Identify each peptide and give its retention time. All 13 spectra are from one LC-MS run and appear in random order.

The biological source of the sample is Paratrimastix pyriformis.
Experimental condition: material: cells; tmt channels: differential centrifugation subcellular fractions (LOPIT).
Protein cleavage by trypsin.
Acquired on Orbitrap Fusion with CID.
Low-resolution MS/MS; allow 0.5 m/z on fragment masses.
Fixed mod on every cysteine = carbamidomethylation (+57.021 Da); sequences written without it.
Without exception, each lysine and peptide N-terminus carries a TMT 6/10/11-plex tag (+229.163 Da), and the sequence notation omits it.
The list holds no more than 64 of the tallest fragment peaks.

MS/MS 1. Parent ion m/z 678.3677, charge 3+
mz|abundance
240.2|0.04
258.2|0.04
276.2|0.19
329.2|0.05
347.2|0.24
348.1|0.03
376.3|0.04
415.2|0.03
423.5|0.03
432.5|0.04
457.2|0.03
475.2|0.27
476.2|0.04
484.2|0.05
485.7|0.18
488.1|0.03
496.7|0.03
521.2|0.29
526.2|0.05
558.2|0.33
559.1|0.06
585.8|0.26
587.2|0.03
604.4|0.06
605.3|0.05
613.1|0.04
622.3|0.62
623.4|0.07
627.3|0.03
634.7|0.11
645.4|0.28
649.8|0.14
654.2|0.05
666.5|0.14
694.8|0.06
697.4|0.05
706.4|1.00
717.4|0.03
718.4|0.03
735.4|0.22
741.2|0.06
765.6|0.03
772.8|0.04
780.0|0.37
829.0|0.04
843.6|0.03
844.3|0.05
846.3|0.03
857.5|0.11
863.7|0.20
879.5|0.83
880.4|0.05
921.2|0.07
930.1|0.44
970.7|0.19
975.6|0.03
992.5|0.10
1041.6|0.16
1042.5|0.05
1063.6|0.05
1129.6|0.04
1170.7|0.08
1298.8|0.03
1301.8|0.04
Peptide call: NTISPDLAEQIFQATR
Confidence in the match: very strong
Other contenders: n/a
Fragment matches: {"276.2": "y2", "347.2": "y3", "475.2": "y4", "622.3": "y5", "735.4": "y6", "992.5": "y8", "496.7": "y8^2", "1063.6": "y9", "694.8": "y12^2", "558.2": "b3", "645.4": "b4", "857.5": "b6", "970.7": "b7", "485.7": "b7^2", "1041.6": "b8", "521.2": "b8^2", "1170.7": "b9", "585.8": "b9^2", "649.8": "b10^2", "706.4": "b11^2", "780.0": "b12^2", "879.5": "b14^2", "930.1": "b15^2", "258.2": "y2-18", "329.2": "y3-18", "604.4": "y5-18", "717.4": "y6-18", "718.4": "y6-17", "627.3": "b4-18", "697.4": "b11-18^2", "476.2": "y4 iso1", "559.1": "b3 iso1", "623.4": "y5 iso1", "1042.5": "b8 iso1"}
RT: 135.4 min

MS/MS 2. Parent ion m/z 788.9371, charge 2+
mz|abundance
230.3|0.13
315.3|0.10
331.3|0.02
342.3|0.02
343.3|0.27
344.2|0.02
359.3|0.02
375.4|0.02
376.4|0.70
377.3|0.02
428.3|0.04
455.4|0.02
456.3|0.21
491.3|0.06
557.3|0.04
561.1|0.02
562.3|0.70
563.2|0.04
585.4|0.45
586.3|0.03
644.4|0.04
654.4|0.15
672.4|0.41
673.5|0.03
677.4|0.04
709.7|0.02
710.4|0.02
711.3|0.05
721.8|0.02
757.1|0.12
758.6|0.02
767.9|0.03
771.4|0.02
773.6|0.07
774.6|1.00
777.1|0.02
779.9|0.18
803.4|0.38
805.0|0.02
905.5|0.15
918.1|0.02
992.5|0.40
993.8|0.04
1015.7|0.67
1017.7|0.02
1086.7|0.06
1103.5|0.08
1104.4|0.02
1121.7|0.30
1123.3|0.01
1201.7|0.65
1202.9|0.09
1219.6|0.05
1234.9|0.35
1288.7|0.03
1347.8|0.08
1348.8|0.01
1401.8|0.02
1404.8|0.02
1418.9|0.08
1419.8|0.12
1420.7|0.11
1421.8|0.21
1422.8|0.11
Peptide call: LIESMPDADK
Confidence in the match: very strong
Other contenders: n/a
Fragment matches: {"376.4": "y1", "491.3": "y2", "562.3": "y3", "677.4": "y4", "774.6": "y5", "905.5": "y6", "992.5": "y7", "1121.7": "y8", "1234.9": "y9", "343.3": "b1", "456.3": "b2", "585.4": "b3", "672.4": "b4", "803.4": "b5", "1015.7": "b7", "1086.7": "b8", "1201.7": "b9", "1103.5": "y8-18", "654.4": "b4-18", "315.3": "a1", "428.3": "a2", "557.3": "a3", "644.4": "a4", "779.9": "precursor-18^2", "377.3": "y1 iso1", "563.2": "y3 iso1", "586.3": "b3 iso1", "673.5": "b4 iso1", "1104.4": "y8-18 iso1"}
RT: 98.2 min

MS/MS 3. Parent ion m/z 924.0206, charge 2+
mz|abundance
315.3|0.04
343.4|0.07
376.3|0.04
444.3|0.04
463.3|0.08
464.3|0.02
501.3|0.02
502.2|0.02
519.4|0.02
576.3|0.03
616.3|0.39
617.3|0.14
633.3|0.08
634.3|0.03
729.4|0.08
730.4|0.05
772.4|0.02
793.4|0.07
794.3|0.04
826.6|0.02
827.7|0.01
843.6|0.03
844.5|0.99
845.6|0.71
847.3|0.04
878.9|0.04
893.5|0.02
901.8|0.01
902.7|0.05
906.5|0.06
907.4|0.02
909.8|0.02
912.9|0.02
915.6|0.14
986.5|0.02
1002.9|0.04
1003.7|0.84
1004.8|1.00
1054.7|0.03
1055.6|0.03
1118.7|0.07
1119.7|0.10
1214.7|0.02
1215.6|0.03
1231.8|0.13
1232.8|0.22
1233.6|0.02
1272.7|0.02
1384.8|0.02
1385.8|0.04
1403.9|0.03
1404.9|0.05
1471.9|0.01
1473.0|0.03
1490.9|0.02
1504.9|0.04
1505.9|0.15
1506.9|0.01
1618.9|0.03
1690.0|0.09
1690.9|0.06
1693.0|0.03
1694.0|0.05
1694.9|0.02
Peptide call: ITGDIDPLCGLSK
Confidence in the match: very strong
Other contenders: n/a
Fragment matches: {"376.3": "y1", "463.3": "y2", "576.3": "y3", "633.3": "y4", "793.4": "y5", "906.5": "y6", "1003.7": "y7", "1118.7": "y8", "1231.8": "y9", "1403.9": "y11", "1504.9": "y12", "343.4": "b1", "444.3": "b2", "501.3": "b3", "616.3": "b4", "729.4": "b5", "844.5": "b6", "1054.7": "b8", "1384.8": "b11", "1471.9": "b12", "986.5": "y7-17", "1385.8": "y11-18", "315.3": "a1", "464.3": "y2 iso1", "617.3": "b4 iso1", "634.3": "y4 iso1", "730.4": "b5 iso1", "794.3": "y5 iso1", "907.4": "y6 iso1"}
RT: 127.6 min

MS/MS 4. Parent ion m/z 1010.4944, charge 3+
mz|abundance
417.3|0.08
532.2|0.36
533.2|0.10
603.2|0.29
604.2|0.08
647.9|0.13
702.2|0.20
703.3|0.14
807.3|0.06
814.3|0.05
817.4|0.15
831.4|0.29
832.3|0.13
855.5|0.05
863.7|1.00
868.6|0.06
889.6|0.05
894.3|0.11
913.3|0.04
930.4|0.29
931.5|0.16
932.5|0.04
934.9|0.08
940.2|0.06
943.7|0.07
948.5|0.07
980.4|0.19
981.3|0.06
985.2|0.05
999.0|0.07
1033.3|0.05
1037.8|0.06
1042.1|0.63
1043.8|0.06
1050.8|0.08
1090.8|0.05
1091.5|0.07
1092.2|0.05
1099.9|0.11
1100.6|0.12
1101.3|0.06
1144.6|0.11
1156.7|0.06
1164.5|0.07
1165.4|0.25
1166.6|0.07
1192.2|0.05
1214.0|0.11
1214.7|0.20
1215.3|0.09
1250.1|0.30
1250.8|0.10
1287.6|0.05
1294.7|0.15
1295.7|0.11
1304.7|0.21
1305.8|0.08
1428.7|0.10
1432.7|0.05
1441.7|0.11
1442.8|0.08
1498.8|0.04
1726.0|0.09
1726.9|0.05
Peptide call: VCTLNYGQEFGNLCTIVEVADQNR
Confidence in the match: very strong
Other contenders: n/a
Fragment matches: {"417.3": "y3", "532.2": "y4", "603.2": "y5", "702.2": "y6", "831.4": "y7", "930.4": "y8", "1144.6": "y10", "1304.7": "y11", "868.6": "y15^2", "817.4": "b5", "980.4": "b6", "1165.4": "b8", "1294.7": "b9", "647.9": "b9^2", "1441.7": "b10", "1498.8": "b11", "1726.0": "b13", "863.7": "b13^2", "943.7": "b14^2", "1050.8": "b16^2", "1099.9": "b17^2", "1214.0": "b19^2", "1250.1": "b20^2", "814.3": "y7-17", "913.3": "y8-17", "1287.6": "y11-17", "533.2": "y4 iso1", "604.2": "y5 iso1", "832.3": "y7 iso1", "931.5": "y8 iso1", "981.3": "b6 iso1", "1295.7": "b9 iso1", "1305.8": "y11 iso1", "1442.8": "b10 iso1", "1726.9": "b13 iso1"}
RT: 149.5 min

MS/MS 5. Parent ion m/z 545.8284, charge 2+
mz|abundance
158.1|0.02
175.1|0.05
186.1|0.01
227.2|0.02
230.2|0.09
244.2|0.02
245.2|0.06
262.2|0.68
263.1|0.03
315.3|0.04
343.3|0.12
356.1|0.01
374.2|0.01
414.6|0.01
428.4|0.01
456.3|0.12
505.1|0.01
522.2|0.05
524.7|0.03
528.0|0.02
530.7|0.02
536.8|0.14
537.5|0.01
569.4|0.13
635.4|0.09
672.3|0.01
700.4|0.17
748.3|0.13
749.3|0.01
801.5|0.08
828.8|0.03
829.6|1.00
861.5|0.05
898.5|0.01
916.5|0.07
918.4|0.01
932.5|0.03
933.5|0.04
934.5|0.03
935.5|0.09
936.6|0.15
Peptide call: LILMESR
Confidence in the match: very strong
Other contenders: n/a
Fragment matches: {"175.1": "y1", "262.2": "y2", "522.2": "y4", "635.4": "y5", "748.3": "y6", "343.3": "b1", "456.3": "b2", "569.4": "b3", "700.4": "b4", "829.6": "b5", "916.5": "b6", "244.2": "y2-18", "245.2": "y2-17", "898.5": "b6-18", "315.3": "a1", "801.5": "a5", "536.8": "precursor-18^2", "749.3": "y6 iso1"}
RT: 96.9 min

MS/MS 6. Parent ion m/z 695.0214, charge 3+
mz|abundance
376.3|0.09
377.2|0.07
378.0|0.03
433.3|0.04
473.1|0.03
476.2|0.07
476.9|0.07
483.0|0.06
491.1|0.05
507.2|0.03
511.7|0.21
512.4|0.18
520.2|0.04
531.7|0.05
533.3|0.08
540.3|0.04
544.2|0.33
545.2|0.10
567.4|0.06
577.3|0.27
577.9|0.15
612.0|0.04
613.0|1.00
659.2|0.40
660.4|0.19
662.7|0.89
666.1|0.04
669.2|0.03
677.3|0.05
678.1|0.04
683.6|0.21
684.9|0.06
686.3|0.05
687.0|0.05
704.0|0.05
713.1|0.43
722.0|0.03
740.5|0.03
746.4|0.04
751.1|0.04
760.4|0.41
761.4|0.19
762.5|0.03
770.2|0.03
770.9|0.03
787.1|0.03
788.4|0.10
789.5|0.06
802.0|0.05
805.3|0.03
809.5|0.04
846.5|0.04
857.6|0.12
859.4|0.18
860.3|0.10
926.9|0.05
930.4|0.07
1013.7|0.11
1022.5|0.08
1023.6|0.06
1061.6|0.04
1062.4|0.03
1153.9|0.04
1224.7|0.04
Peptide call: YGPLQYAMAVTDPNTGR
Confidence in the match: very strong
Other contenders: n/a
Fragment matches: {"544.2": "y5", "659.2": "y6", "760.4": "y7", "859.4": "y8", "930.4": "y9", "1061.6": "y10", "788.4": "b5", "1022.5": "b7", "511.7": "b7^2", "577.3": "b8^2", "1224.7": "b9", "613.0": "b9^2", "662.7": "b10^2", "713.1": "b11^2", "545.2": "y5 iso1", "761.4": "y7 iso1", "789.5": "b5 iso1", "860.3": "y8 iso1", "1023.6": "b7 iso1", "1062.4": "y10 iso1"}
RT: 128.6 min

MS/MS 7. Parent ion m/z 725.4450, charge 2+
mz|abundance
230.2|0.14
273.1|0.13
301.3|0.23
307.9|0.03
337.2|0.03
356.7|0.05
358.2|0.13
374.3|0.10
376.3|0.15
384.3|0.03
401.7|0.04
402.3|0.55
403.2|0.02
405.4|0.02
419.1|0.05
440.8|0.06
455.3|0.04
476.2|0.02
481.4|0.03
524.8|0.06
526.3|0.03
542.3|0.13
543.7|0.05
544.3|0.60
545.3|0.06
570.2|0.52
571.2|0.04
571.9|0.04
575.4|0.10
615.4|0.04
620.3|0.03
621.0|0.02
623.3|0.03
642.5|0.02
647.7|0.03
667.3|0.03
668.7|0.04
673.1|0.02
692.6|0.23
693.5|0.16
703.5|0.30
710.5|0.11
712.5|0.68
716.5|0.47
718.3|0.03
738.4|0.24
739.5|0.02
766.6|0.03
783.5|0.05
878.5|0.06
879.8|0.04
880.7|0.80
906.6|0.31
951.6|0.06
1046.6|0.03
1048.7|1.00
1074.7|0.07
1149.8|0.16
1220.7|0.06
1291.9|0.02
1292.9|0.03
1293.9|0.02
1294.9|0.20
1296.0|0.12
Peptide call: ATPAPAPAPAK
Confidence in the match: very strong
Other contenders: n/a
Fragment matches: {"376.3": "y1", "544.3": "y3", "615.4": "y4", "712.5": "y5", "783.5": "y6", "880.7": "y7", "951.6": "y8", "1048.7": "y9", "1149.8": "y10", "575.4": "y10^2", "301.3": "b1", "402.3": "b2", "570.2": "b4", "667.3": "b5", "738.4": "b6", "906.6": "b8", "1074.7": "b10", "358.2": "y1-18", "766.6": "y6-17", "384.3": "b2-18", "481.4": "b3-18", "374.3": "a2", "542.3": "a4", "710.5": "a6", "716.5": "precursor-18^2", "403.2": "b2 iso1", "545.3": "y3 iso1", "571.2": "b4 iso1", "739.5": "b6 iso1"}
RT: 62.2 min

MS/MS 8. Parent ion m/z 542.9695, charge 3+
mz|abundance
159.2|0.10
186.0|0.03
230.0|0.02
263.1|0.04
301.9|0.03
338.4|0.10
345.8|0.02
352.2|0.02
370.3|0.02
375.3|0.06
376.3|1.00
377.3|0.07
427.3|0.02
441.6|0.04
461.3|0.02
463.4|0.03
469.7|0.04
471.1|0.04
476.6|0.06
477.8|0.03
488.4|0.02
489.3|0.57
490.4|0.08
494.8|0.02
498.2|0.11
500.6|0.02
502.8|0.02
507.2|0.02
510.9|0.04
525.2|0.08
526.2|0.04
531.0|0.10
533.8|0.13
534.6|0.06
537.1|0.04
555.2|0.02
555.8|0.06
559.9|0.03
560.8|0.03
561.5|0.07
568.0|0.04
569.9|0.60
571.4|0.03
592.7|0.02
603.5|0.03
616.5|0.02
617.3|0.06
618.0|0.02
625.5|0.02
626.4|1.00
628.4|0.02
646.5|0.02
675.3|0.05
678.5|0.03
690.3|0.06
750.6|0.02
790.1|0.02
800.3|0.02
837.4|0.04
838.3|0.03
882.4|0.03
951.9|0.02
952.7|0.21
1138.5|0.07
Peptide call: SPFEFDWLK
Confidence in the match: very strong
Other contenders: n/a
Fragment matches: {"376.3": "y1", "489.3": "y2", "338.4": "y3^2", "533.8": "y6^2", "690.3": "b4", "345.8": "b4^2", "837.4": "b5", "1138.5": "b7", "569.9": "b7^2", "626.4": "b8^2", "617.3": "b8-18^2", "159.2": "imm. W", "377.3": "y1 iso1", "490.4": "y2 iso1"}
RT: 145.4 min

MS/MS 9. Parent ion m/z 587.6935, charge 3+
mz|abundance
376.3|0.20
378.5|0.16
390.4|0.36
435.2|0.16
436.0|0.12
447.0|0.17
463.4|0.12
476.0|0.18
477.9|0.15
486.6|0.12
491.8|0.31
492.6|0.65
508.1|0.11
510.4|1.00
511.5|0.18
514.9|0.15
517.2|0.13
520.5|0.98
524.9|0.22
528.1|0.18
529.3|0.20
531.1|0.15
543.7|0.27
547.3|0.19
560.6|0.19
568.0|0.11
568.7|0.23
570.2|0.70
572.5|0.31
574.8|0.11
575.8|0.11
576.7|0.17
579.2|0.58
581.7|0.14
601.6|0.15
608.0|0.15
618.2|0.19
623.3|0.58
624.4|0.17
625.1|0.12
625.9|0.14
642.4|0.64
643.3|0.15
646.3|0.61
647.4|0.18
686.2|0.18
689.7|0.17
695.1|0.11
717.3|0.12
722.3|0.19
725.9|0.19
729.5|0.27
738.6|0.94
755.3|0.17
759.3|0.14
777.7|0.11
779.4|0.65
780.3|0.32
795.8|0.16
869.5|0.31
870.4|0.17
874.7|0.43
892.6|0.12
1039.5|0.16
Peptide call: VAEILNLGVLPTHR
Confidence in the match: very strong
Other contenders: n/a
Fragment matches: {"510.4": "y4", "623.3": "y5", "722.3": "y6", "779.4": "y7", "390.4": "y7^2", "447.0": "y8^2", "529.3": "b3", "642.4": "b4", "869.5": "b6", "491.8": "b7^2", "1039.5": "b8", "520.5": "b8^2", "570.2": "b9^2", "581.7": "precursor-18^3", "511.5": "y4 iso1", "643.3": "b4 iso1", "780.3": "y7 iso1", "870.4": "b6 iso1"}
RT: 124.7 min

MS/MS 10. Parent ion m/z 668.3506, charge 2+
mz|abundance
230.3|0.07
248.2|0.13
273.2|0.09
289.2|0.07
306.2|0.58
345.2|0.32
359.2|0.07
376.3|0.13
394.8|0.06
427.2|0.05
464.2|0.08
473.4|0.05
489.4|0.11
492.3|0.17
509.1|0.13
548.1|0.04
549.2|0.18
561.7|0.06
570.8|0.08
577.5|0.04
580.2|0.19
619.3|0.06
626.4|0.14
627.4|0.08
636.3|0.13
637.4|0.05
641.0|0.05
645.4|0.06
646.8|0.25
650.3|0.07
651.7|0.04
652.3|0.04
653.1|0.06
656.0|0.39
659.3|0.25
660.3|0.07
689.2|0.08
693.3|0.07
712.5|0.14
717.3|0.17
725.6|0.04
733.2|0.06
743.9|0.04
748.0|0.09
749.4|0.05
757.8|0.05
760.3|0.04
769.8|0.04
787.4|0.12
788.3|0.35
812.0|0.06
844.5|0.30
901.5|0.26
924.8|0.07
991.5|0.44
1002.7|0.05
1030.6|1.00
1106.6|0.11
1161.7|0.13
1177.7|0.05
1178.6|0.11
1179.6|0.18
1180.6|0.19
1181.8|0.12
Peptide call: DFGPAALEMR
Confidence in the match: very strong
Other contenders: n/a
Fragment matches: {"306.2": "y2", "619.3": "y5", "787.4": "y7", "844.5": "y8", "991.5": "y9", "345.2": "b1", "492.3": "b2", "549.2": "b3", "717.3": "b5", "788.3": "b6", "901.5": "b7", "1030.6": "b8", "1161.7": "b9", "289.2": "y2-17", "464.2": "a2", "659.3": "precursor-18^2"}
RT: 101.7 min

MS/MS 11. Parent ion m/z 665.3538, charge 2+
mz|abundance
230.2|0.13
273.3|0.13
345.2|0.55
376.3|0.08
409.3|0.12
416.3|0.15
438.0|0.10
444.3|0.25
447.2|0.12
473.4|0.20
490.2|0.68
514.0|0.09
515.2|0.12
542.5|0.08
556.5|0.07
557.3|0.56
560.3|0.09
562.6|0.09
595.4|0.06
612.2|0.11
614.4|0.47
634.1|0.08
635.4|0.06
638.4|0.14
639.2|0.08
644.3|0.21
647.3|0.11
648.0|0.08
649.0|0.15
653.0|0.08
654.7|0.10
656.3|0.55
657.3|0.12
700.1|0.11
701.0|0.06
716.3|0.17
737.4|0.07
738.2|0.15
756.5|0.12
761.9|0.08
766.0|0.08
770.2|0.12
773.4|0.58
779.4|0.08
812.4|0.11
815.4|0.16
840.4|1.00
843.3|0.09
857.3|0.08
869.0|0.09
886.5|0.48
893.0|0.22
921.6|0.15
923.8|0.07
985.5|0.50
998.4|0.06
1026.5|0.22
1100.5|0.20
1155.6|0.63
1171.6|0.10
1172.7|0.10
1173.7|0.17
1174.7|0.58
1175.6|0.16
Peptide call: DVLGPEWER
Confidence in the match: very strong
Other contenders: n/a
Fragment matches: {"490.2": "y3", "716.3": "y5", "773.4": "y6", "886.5": "y7", "985.5": "y8", "345.2": "b1", "444.3": "b2", "557.3": "b3", "614.4": "b4", "840.4": "b6", "1026.5": "b7", "1155.6": "b8", "416.3": "a2", "812.4": "a6", "998.4": "a7", "656.3": "precursor-18^2"}
RT: 92.7 min

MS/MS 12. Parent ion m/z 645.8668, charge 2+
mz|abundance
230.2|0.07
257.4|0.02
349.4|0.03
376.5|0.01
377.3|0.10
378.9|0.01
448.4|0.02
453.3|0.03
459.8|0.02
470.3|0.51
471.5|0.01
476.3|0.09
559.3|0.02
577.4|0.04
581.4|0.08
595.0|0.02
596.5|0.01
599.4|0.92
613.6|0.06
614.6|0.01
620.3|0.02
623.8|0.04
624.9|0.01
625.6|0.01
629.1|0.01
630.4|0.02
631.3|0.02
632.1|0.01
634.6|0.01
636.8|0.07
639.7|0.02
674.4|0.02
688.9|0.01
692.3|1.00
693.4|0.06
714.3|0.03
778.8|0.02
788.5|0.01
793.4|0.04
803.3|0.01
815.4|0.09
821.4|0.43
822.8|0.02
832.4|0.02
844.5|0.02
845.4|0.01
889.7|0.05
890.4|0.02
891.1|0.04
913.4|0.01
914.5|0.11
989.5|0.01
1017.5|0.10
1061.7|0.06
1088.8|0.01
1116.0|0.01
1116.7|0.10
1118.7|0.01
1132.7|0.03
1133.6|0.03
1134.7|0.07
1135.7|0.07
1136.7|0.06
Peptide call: FVTDEPVVR
Confidence in the match: very strong
Other contenders: n/a
Fragment matches: {"470.3": "y4", "599.4": "y5", "714.3": "y6", "815.4": "y7", "914.5": "y8", "377.3": "b1", "476.3": "b2", "577.4": "b3", "692.3": "b4", "821.4": "b5", "1017.5": "b7", "1116.7": "b8", "453.3": "y4-17", "581.4": "y5-18", "793.4": "a5", "636.8": "precursor-18^2", "471.5": "y4 iso1", "693.4": "b4 iso1"}
RT: 86.5 min

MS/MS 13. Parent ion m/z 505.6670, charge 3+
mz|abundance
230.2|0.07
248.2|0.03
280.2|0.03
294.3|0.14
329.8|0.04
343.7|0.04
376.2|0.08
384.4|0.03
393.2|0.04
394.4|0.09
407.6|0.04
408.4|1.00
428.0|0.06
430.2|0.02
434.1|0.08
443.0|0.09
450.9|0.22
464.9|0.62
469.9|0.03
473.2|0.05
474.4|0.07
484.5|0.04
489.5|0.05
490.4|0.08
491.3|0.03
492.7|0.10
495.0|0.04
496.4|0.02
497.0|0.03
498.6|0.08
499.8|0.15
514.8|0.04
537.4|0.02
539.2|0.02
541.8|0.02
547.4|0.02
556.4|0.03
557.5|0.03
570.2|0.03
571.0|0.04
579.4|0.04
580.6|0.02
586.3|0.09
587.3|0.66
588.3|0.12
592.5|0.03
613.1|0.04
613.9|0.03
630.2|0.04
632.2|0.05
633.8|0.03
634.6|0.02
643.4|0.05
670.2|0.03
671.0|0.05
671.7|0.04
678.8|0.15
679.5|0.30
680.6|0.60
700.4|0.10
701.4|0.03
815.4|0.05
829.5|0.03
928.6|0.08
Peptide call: KVEIPNK
Confidence in the match: very strong
Other contenders: n/a
Fragment matches: {"376.2": "y1", "490.4": "y2", "587.3": "y3", "700.4": "y4", "829.5": "y5", "815.4": "b3", "408.4": "b3^2", "294.3": "b1^2 or y3^2", "464.9": "y6^2 or b4^2", "928.6": "b4 or y6", "499.8": "precursor-18^3", "491.3": "y2 iso1", "588.3": "y3 iso1", "701.4": "y4 iso1"}
RT: 69.5 min